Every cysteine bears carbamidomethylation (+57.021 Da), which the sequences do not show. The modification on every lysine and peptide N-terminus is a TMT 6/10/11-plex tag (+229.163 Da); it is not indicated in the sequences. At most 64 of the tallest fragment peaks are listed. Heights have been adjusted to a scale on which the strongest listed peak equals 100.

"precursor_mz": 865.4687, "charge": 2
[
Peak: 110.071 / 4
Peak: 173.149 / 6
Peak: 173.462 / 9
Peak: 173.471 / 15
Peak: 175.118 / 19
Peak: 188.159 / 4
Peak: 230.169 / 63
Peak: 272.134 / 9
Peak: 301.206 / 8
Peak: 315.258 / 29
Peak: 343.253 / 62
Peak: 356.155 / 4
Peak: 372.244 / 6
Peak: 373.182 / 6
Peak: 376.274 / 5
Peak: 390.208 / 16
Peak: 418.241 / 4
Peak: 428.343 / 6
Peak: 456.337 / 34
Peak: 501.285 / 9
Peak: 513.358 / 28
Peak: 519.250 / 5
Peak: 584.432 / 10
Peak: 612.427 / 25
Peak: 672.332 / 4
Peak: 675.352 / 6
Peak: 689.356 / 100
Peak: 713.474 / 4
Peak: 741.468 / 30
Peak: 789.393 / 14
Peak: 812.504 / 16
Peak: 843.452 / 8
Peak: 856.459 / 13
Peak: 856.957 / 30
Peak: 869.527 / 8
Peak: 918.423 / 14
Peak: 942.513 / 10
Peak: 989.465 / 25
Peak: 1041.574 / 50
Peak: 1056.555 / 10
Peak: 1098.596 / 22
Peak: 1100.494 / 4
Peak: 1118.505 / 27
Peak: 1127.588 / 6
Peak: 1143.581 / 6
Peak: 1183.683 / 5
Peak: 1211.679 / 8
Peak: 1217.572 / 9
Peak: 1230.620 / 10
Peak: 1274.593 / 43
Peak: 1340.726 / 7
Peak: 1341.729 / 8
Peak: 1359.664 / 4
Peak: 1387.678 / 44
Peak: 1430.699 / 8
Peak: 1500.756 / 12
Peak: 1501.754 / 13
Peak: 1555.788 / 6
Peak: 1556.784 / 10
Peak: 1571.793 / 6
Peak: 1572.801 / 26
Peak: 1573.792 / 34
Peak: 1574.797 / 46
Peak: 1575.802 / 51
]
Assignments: 175.118 y1 | 230.169 intact tag | 272.134 y2-NH3 | 315.258 a1 | 343.253 b1 | 373.182 y3-NH3 | 390.208 y3 | 428.343 a2 | 456.337 b2 | 513.358 b3 | 519.250 y4 | 584.432 a4 | 612.427 b4 | 672.332 y6-NH3 | 689.356 y6 | 713.474 a5 | 741.468 b5 | 812.504 b6 | 856.459 prec-H2O++ | 856.957 prec-NH3++ | 869.527 b7 | 918.423 y9 | 989.465 y10 | 1041.574 b9 | 1098.596 b10 | 1100.494 y11-H2O | 1118.505 y11 | 1183.683 a11 | 1211.679 b11 | 1217.572 y12 | 1274.593 y13 | 1340.726 b12 | 1341.729 b12 isotope | 1387.678 y14
Candidate sequences:
1. LLGVEAGGDGIETNR (near certain)
Calculated monoisotopic mass: 1728.9209 Da | Precursor mass error: +1.1 ppm | Share of listed intensity explained: 69% | Bonds covered: 12 of 14 | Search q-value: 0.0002 | Source protein: Tryptophan synthase (CTHT_0000630, G0RYU7) | Measured neutral mass: 1728.923 Da | Residues whose order the peaks leave open: G8-D9, T13-N14
Probable second peptide in the scan: AAESSNPVAAWSGVR (2+, m/z 865.96): 372.244 b2 | 418.241 y4 | 501.285 b3 | 675.352 b5 | 789.393 b6 | 942.513 y9 | 1056.555 b9 | 1127.588 b10 | 1143.581 y11 | 1230.620 y12 | 1359.664 y13 | 1430.699 y14 | 1556.784 b14

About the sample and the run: This one is from Thermochaetoides thermophila. Sample details: strain: CGMCC 3.17990; material: mycelium; medium: CCM medium; time: 3 days growth; temperature: 30, 50 and 55 °C mixed in one TMT set; fraction: 9. Protease used: trypsin. MS/MS on Q Exactive Plus, fragmentation by HCD.